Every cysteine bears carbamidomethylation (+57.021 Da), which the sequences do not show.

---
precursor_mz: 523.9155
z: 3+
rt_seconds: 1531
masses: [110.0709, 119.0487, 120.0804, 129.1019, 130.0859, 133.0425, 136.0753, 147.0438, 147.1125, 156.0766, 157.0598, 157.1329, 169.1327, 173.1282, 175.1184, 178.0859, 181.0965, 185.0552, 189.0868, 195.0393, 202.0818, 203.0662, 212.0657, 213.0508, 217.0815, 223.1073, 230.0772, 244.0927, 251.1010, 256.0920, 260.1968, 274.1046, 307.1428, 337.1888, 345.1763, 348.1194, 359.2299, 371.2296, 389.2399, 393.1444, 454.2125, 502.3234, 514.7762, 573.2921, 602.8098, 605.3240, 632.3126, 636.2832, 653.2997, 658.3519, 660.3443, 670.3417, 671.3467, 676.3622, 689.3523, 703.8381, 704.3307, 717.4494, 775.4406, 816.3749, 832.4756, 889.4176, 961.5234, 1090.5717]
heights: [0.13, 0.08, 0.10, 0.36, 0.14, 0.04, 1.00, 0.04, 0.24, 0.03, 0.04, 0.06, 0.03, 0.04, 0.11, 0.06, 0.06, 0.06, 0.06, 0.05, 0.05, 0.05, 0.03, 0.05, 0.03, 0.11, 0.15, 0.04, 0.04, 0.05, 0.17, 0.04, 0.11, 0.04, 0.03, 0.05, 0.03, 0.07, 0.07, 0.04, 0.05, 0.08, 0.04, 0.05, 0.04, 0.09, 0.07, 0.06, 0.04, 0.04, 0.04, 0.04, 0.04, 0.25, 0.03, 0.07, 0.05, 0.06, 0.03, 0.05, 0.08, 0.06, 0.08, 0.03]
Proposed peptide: YSDNEEDSKIELK [very high]
Precursor mass error: +2.6 ppm | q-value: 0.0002 | From protein: Lamina-associated polypeptide 2, isoforms beta/gamma (TMPO, P42167) | Species: Homo sapiens | Order not shown by the fragments: S8-K9
Identified fragments:
* 136.0753 = Y immonium
* 129.1019 = y1-H2O
* 147.1125 = y1
* 260.1968 = y2
* 230.0772 = int DN
* 130.0859 = y1-NH3
* 223.1073 = a2
* 502.3234 = y4
* 832.4756 = y7
* 961.5234 = y8
* 389.2399 = y3
* 703.8381 = y12++
* 371.2296 = y3-H2O
* 185.0552 = int SD-H2O
* 717.4494 = y6
* 202.0818 = int DN-CO
* 348.1194 = b3-H2O
* 203.0662 = int SD
* 244.0927 = int NE
* 602.8098 = y10++
* 251.1010 = b2
* 1090.5717 = y9
* 359.2299 = y6++

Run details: Material from Homo sapiens was analysed. Conditions of this sample: strain: HEK293T; material: cells; genotype: overexpression of Flag-tagged Amuc_2172; treatment: bait: Flag-Amuc_2172; extract: anti-Flag immunoprecipitation. Proteins were proteolysed with trypsin. Fragment spectra were generated by HCD and measured on Orbitrap Fusion Lumos.